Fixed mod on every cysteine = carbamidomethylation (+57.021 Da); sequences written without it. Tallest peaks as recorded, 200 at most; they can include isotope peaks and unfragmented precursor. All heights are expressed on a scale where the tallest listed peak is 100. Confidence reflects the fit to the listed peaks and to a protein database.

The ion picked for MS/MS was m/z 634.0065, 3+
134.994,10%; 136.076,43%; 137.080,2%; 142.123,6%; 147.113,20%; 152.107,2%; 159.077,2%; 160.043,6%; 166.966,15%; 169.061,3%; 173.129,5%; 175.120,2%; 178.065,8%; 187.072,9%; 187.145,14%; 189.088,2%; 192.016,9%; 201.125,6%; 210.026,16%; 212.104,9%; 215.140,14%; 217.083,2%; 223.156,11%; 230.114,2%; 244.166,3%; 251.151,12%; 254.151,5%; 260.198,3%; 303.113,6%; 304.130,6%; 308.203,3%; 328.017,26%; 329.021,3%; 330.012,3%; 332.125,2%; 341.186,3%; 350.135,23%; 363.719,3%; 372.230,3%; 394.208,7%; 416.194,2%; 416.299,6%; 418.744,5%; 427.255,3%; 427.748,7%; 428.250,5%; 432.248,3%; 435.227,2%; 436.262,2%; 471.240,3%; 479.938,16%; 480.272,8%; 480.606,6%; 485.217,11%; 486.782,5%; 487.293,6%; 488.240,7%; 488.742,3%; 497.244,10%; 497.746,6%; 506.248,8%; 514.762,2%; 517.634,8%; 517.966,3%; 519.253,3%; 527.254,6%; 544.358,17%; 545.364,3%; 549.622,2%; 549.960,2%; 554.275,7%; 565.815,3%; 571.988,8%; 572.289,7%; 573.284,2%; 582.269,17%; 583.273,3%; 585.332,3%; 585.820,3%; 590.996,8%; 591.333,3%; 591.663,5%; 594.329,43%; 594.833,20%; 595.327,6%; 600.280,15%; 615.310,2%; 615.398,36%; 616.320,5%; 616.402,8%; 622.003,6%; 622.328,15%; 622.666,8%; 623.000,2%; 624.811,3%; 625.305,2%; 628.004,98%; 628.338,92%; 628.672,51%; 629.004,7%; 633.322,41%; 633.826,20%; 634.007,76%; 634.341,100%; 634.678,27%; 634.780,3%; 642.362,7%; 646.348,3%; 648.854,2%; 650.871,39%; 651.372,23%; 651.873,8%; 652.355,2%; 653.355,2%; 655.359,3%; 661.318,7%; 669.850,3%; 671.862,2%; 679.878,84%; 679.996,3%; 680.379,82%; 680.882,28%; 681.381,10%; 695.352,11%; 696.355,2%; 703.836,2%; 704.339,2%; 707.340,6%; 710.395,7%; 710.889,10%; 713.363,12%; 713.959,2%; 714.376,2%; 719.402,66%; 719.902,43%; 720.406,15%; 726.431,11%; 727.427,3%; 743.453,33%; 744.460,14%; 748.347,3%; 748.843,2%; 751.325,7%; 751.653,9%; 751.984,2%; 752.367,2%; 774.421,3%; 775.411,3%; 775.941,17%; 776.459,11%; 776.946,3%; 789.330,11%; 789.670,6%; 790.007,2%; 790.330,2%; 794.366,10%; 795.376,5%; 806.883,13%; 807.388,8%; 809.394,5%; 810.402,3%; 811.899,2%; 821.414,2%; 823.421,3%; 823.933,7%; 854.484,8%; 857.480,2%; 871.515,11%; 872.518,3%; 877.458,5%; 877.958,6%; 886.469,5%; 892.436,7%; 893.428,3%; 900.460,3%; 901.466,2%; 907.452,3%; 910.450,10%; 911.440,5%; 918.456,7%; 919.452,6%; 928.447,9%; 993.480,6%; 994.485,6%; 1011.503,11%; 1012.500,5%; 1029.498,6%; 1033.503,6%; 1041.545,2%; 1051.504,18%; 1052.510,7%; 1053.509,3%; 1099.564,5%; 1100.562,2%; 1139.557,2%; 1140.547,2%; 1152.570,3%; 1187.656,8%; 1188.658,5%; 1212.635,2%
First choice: EGYLHIGGTTQQAQRLK
Confidence: 0.99
Close rivals: none close
Modified residues: none; Molecular formula: C82H134N26O26; Monoisotopic mass: 1898.9963 Da; Mass error: +0.7 ppm; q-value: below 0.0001; Protein match: Carboxylesterase 1F (Ces1f, Q91WU0); Protein positions: 522-538; Species: Mus musculus; Observed mass: 1898.998 Da
Fragment annotation:
- 136.076: imm Y
- 137.080: imm Y M+1
- 147.113: y1
- 159.077: a2
- 169.061: b2-H2O
- 187.072: b2
- 212.104: internal-TQ-H2O
- 223.156: internal-LH-CO
- 230.114: internal-TQ
- 251.151: internal-LH
- 260.198: y2
- 308.203: y5 2+
- 332.125: b3-H2O
- 350.135: b3
- 363.719: y6-NH3 2+
- 372.230: y6 2+
- 416.299: y3
- 427.748: y7-NH3 2+
- 428.250: y7-NH3 2+ M+1
- 436.262: y7 2+
- 486.782: y8 2+
- 506.248: b10-H2O 2+
- 517.634: y14 3+
- 517.966: y14 3+ M+1
- 544.358: y4
- 545.364: y4 M+1
- 565.815: y10 2+
- 571.988: y15 3+
- 582.269: b5-H2O
- 583.273: b5-H2O M+1
- 585.820: y11-NH3 2+
- 590.996: y16 3+
- 591.333: y16 3+ M+1
- 591.663: y16 3+ M+2
- 594.329: y11 2+
- 594.833: y11 2+ M+1
- 600.280: b5
- 615.398: y5
- 616.402: y5 M+1
- 628.004: prec-H2O 3+
- 628.338: prec-H2O 3+ M+1
- 628.672: prec-H2O 3+ M+2
- 629.004: prec-H2O 3+ M+3
- 634.007: prec 3+
- 634.341: prec 3+ M+1
- 634.678: prec 3+ M+2
- 642.362: y12-NH3 2+
- 650.871: y12 2+
- 651.372: y12 2+ M+1
- 651.873: y12 2+ M+2
- 695.352: b6-H2O
- 696.355: b6-H2O M+1
- 710.395: y13-H2O 2+
- 710.889: y13-NH3 2+
- 713.363: b6
- 719.402: y13 2+
- 719.902: y13 2+ M+1
- 720.406: y13 2+ M+2
- 726.431: y6-NH3
- 743.453: y6
- 744.460: y6 M+1
- 752.367: b7-H2O
- 775.941: y14 2+
- 809.394: b8-H2O
- 810.402: b8-H2O M+1
- 811.899: b15-H2O 2+
- 854.484: y7-NH3
- 857.480: y15 2+
- 871.515: y7
- 872.518: y7 M+1
- 877.458: b16 2+
- 877.958: b16 2+ M+1
- 900.460: a9
- 901.466: a9 M+1
- 910.450: b9-H2O
- 928.447: b9
- 1011.503: b10-H2O
- 1012.500: b10-H2O M+1
- 1029.498: b10
- 1139.557: b11-H2O
- 1140.547: b11-NH3
- 1187.656: y11
- 1188.658: y11 M+1

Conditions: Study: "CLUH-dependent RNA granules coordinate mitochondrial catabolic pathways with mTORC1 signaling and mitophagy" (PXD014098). The sample under study is from Mus musculus. Conditions of this sample: material: primary hepatocytes; genotype: liver-specific Cluh knockout. Digested with trypsin. The mass spectrometer used was Q Exactive, with HCD as the fragmentation method.